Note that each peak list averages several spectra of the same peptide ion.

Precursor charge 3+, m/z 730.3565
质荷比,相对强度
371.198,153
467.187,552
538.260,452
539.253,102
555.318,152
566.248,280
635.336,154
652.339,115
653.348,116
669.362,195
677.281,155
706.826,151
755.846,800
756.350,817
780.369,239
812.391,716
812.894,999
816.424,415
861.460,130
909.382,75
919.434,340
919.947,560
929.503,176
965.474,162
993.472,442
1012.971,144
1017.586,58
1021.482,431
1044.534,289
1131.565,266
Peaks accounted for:
371.198	y3
555.318	y5
669.362	y6
816.424	y7
929.503	y8
1044.534	y9
1131.565	y10
755.846	y13 2+
812.391	y14 2+
919.434	y16 2+
1021.482	y18 2+
467.187	b4
566.248	b5
780.369	b7
652.339	y6-NH3
1012.971	b18-H2O 2+
538.260	a5
756.350	y13 2+ M+1
812.894	y14 2+ M+1
919.947	y16 2+ M+1
Peptide: FGFDVITDYSDIFNALSHK (99%)
PTMs: none; Theoretical neutral mass: 2188.0477 Da; Share of listed intensity explained: 84%

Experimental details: In terms of species, the sample is from Zea mays. Precursors were fragmented using CID.